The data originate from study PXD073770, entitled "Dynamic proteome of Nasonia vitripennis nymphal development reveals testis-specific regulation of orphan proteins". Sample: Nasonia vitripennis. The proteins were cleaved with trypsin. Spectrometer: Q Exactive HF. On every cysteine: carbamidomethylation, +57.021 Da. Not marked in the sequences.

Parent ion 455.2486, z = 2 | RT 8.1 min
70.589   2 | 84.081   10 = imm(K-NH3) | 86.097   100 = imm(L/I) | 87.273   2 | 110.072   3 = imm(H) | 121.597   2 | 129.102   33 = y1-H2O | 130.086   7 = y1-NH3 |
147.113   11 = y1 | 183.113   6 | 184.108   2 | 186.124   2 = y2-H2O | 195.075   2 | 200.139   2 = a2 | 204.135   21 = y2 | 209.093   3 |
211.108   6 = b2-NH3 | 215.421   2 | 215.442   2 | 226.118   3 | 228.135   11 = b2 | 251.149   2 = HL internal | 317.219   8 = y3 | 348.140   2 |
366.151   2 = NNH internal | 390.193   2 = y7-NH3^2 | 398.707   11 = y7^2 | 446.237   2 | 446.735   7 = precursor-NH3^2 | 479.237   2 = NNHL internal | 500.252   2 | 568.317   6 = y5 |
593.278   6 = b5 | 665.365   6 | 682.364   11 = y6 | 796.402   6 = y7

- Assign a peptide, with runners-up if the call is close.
  LNNNHLGK [0.99]

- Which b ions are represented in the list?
  b2 and b5.